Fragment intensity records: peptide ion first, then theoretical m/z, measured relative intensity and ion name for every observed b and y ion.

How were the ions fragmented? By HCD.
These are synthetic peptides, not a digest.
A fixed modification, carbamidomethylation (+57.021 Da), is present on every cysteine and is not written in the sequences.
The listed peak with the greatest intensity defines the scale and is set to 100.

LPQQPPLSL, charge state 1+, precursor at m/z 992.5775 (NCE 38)
> 132.102,0.5 "y1"
> 211.144,28.9 "b2"
> 219.134,6.7 "y2"
> 332.218,2.7 "y3"
> 339.203,9.9 "b3"
> 429.271,26.9 "y4"
> 467.261,9.0 "b4"
> 526.324,100.0 "y5"
> 564.314,1.3 "b5"
> 654.382,0.2 "y6"
> 661.367,0.7 "b6"
> 861.483,0.2 "b8"
> 879.493,0.6 "y8"

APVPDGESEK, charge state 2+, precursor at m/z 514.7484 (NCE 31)
> 147.113,3.7 "y1"
> 169.097,39.2 "b2"
> 268.166,19.7 "b3"
> 363.187,3.1 "y3"
> 381.169,15.8 "y7(2+)"
> 430.703,6.0 "y8(2+)"
> 479.230,8.0 "y9(2+)"
> 492.230,0.7 "y4"
> 549.251,7.3 "y5"
> 664.278,4.0 "y6"
> 666.309,0.7 "b7"
> 761.331,100.0 "y7"
> 860.400,14.9 "y8"
> 957.452,1.9 "y9"

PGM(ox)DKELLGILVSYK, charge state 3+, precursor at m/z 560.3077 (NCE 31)
> 147.113,38.9 "y1"
> 155.081,7.1 "b2"
> 199.108,2.0 "y3(2+)"
> 302.117,3.9 "b3"
> 305.184,2.8 "y5(2+)"
> 310.176,13.1 "y2"
> 337.644,11.9 "b6(2+)"
> 361.726,1.6 "y6(2+)"
> 394.186,33.2 "b7(2+)"
> 397.208,35.0 "y3"
> 417.144,10.2 "b4"
> 446.779,2.7 "y8(2+)"
> 450.728,16.4 "b8(2+)"
> 479.239,9.8 "b9(2+)"
> 496.277,33.6 "y4"
> 535.781,13.8 "b10(2+)"
> 545.239,6.7 "b5"
> 609.361,53.2 "y5"
> 674.281,7.4 "b6"
> 689.403,4.0 "y12(2+)"
> 722.445,13.6 "y6"
> 762.921,3.3 "y13(2+)"
> 779.466,100.0 "y7"
> 787.365,22.0 "b7"
> 791.431,25.0 "y14(2+)"
> 892.550,21.9 "y8"
> 900.450,3.3 "b8"
> 957.471,12.0 "b9"
> 1005.634,4.0 "y9"
> 1070.555,5.5 "b10"
> 1134.677,3.5 "y10"

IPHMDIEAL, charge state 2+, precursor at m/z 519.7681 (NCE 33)
> 132.102,100.0 "y1"
> 203.139,46.2 "y2"
> 211.144,3.4 "b2"
> 297.639,4.5 "b5(2+)"
> 348.203,11.3 "b3"
> 418.702,2.7 "b7(2+)"
> 479.243,5.8 "b4"
> 594.270,43.9 "b5"
> 707.354,28.7 "b6"
> 836.397,45.7 "b7"
> 907.434,25.9 "b8"

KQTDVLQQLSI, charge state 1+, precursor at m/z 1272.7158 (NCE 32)
> 219.134,3.3 "y2"
> 257.161,15.1 "b2"
> 358.208,9.6 "b3"
> 460.277,6.7 "y4"
> 473.235,42.4 "b4"
> 572.304,72.6 "b5"
> 588.335,4.4 "y5"
> 685.388,100.0 "b6"
> 701.419,3.2 "y6"
> 813.446,79.3 "b7"
> 941.505,77.9 "b8"
> 1054.589,81.3 "b9"
> 1141.621,29.5 "b10"

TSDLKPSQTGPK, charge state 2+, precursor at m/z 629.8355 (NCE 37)
> 147.113,1.7 "y1"
> 189.087,6.2 "b2"
> 244.166,7.1 "y2"
> 301.187,9.2 "y3"
> 304.114,44.2 "b3"
> 357.693,2.3 "y7(2+)"
> 402.235,10.7 "y4"
> 417.198,2.9 "b4"
> 421.740,4.3 "y8(2+)"
> 478.282,0.9 "y9(2+)"
> 530.293,2.6 "y5"
> 535.796,2.6 "y10(2+)"
> 579.312,3.3 "y11(2+)"
> 617.325,7.3 "y6"
> 714.378,100.0 "y7"
> 842.473,15.9 "y8"
> 955.557,4.4 "y9"
> 1015.505,0.5 "b10"
> 1070.584,3.8 "y10"

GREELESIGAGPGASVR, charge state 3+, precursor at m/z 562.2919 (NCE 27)
> 175.119,3.4 "y1"
> 214.130,0.4 "b2"
> 274.187,1.7 "y2"
> 293.669,77.5 "y6(2+)"
> 322.180,39.6 "y7(2+)"
> 343.172,0.3 "b3"
> 357.674,1.3 "b6(2+)"
> 357.698,3.6 "y8(2+)"
> 361.219,9.1 "y3"
> 386.209,11.6 "y9(2+)"
> 401.190,8.8 "b7(2+)"
> 432.257,7.6 "y4"
> 442.751,4.5 "y10(2+)"
> 457.733,3.3 "b8(2+)"
> 472.215,3.2 "b4"
> 486.243,12.8 "b9(2+)"
> 489.278,25.1 "y5"
> 521.762,4.9 "b10(2+)"
> 550.273,5.2 "b11(2+)"
> 585.299,9.0 "b5"
> 586.331,98.7 "y6"
> 598.799,0.4 "b12(2+)"
> 627.310,0.8 "b13(2+)"
> 643.352,83.9 "y7"
> 714.342,14.0 "b6"
> 714.389,23.4 "y8"
> 736.373,0.5 "y15(2+)"
> 771.411,100.0 "y9"
> 801.374,58.0 "b7"
> 814.424,0.3 "y16(2+)"
> 884.495,2.1 "y10"
> 914.458,23.2 "b8"
> 971.479,21.5 "b9"
> 1042.516,14.5 "b10"
> 1099.538,20.6 "b11"

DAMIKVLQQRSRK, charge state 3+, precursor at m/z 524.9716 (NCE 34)
> 147.113,20.8 "y1"
> 187.071,26.6 "b2"
> 303.214,0.4 "y2"
> 318.112,33.3 "b3"
> 390.246,1.5 "y3"
> 401.736,2.5 "y6(2+)"
> 431.196,2.2 "b4"
> 458.278,13.4 "y7(2+)"
> 507.812,79.8 "y8(2+)"
> 546.347,0.4 "y4"
> 571.859,100.0 "y9(2+)"
> 628.401,55.8 "y10(2+)"
> 658.359,1.0 "b6"
> 693.922,24.4 "y11(2+)"
> 713.901,0.5 "b12(2+)"
> 729.440,1.2 "y12(2+)"
> 771.443,0.8 "b7"

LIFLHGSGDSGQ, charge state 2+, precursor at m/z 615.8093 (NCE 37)
> 147.076,100.0 "y1"
> 204.098,42.2 "y2"
> 227.175,50.5 "b2"
> 291.130,8.5 "y3"
> 374.244,38.3 "b3"
> 406.157,1.0 "y4"
> 429.191,0.5 "y9(2+)"
> 463.178,1.6 "y5"
> 470.748,0.5 "b9(2+)"
> 487.328,5.1 "b4"
> 550.210,2.8 "y6"
> 607.232,9.1 "y7"
> 624.387,13.6 "b5"
> 681.408,8.0 "b6"
> 744.291,23.1 "y8"
> 768.440,4.5 "b7"
> 825.462,2.0 "b8"
> 857.375,6.1 "y9"
> 940.489,12.0 "b9"
> 1004.443,18.4 "y10"
> 1027.521,4.2 "b10"
> 1084.542,5.4 "b11"
> 1117.527,2.8 "y11"

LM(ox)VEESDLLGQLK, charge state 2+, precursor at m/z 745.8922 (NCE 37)
> 147.113,22.9 "y1"
> 260.197,30.9 "y2"
> 261.127,100.0 "b2"
> 360.195,20.2 "b3"
> 388.255,9.0 "y3"
> 445.277,81.9 "y4"
> 489.238,4.9 "b4"
> 558.361,35.9 "y5"
> 671.445,28.9 "y6"
> 786.472,11.1 "y7"
> 820.339,2.4 "b7"
> 873.504,28.9 "y8"
> 1002.547,22.1 "y9"
> 1131.589,31.6 "y10"
> 1230.658,32.9 "y11"

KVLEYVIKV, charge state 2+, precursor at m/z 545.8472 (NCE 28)
> 118.086,12.9 "y1"
> 228.171,16.3 "b2"
> 246.181,74.2 "y2"
> 341.255,7.1 "b3"
> 359.265,12.1 "y3"
> 458.334,5.3 "y4"
> 470.297,7.6 "b4"
> 621.397,10.9 "y5"
> 633.361,12.3 "b5"
> 732.429,53.2 "b6"
> 750.440,10.6 "y6"
> 845.513,100.0 "b7"
> 863.524,78.6 "y7"
> 962.592,36.6 "y8"
> 973.608,5.9 "b8"